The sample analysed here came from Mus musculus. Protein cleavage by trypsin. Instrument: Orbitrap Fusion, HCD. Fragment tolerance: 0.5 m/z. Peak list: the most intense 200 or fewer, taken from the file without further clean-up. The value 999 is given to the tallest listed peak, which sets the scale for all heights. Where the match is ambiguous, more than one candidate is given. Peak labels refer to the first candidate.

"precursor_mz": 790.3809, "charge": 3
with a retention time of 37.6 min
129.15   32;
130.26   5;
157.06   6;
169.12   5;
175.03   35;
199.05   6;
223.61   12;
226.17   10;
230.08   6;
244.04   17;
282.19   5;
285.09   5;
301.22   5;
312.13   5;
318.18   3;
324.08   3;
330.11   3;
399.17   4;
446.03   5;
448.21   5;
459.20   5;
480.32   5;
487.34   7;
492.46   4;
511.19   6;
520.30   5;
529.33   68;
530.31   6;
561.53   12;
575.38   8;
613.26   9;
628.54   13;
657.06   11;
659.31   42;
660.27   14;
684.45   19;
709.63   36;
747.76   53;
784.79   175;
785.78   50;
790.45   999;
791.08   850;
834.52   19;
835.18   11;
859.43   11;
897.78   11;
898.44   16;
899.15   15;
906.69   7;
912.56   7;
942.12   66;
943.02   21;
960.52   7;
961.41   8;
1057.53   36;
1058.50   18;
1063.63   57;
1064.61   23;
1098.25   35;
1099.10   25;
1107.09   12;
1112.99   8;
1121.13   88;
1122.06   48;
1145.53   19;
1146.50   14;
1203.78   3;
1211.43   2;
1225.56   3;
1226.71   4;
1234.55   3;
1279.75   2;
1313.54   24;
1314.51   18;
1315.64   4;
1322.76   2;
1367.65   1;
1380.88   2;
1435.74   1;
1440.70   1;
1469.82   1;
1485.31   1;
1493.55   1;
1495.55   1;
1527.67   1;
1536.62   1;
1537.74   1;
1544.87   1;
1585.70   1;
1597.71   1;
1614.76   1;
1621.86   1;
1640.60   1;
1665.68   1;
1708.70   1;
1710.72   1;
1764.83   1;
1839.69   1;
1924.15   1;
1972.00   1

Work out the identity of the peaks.
175.03 is y_1 +R; 223.61 is y_3++ +RD; 1367.65 is y_12; 834.52 is y_14++ +YH; 942.12 is y_16++ +SQ; 628.54 is y_16+++; 1063.63 is y_18++ +GW; 709.63 is y_18+++; 1121.13 is y_19++ +D; 244.04 is b_2 +KD; 301.22 is b_3 +G; 487.34 is b_4 +W; 1098.25 is b_19++; 157.06 is y_1-H2O; 859.43 is y_7-NH3; 226.17 is b_2-H2O; 459.20 is a_4; 784.79 is precursor-H2O+++

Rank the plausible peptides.
KDGWSQYHFVASSSTIERDR
Match probability: 0.99

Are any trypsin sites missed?
The count is 2, after K1 and R18.